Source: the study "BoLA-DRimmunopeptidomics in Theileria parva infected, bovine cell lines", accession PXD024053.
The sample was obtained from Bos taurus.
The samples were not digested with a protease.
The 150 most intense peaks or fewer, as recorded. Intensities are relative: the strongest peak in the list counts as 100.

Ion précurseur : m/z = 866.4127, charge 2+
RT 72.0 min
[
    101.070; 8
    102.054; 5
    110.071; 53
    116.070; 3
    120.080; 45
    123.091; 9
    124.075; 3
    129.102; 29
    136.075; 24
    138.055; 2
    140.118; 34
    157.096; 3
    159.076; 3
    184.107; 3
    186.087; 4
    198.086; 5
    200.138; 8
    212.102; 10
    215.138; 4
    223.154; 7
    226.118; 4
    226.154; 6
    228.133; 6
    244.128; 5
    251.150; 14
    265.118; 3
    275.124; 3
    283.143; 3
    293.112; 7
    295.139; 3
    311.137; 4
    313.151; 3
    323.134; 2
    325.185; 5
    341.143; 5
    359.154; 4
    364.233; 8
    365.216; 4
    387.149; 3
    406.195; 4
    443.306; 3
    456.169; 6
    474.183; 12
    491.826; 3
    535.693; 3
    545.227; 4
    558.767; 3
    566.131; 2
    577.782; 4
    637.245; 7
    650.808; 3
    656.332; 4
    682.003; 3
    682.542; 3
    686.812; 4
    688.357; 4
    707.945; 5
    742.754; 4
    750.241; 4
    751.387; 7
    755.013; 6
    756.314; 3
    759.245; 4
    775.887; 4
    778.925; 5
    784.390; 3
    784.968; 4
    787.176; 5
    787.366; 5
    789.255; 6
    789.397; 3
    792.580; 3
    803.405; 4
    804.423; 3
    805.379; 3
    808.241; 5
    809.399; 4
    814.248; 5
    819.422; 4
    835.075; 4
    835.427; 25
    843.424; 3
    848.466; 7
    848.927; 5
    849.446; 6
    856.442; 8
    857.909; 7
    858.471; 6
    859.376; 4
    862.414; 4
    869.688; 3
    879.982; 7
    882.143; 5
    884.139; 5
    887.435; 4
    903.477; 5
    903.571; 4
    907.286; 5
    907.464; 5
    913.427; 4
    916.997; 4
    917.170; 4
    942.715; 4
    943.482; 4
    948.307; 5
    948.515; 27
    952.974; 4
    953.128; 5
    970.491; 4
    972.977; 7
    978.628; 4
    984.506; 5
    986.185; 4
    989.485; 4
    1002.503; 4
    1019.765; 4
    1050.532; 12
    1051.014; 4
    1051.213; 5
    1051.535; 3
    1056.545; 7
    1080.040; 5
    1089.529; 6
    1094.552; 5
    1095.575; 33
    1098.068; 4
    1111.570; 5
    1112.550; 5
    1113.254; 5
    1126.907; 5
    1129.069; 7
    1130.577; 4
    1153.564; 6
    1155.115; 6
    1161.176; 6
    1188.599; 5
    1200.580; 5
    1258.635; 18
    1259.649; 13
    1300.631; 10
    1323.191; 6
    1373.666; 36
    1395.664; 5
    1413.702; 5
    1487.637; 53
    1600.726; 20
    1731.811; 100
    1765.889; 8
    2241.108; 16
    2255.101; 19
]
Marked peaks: immonium F 120.080, immonium Y 136.075, b3-H2O 341.143, b3 359.154, b4-H2O 456.169, b4 474.183, b5 637.245, b11++ 686.812, y6 688.357, y12++ 751.387, y7 835.427, parent-NH3++ 857.909, y8 948.515, y9 1095.575, b9 1200.580, y10 1258.635, y10 isotope 1259.649, y11 1373.666, b12 1487.637, b13 1600.726, parent 1731.811
Top hit: DDKDYFLFRDGDIL
Certainty: 99%
PTMs: none | Error: -2.5 ppm | Explained intensity: 38% | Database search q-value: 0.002 | Order taken from the database: D10-G11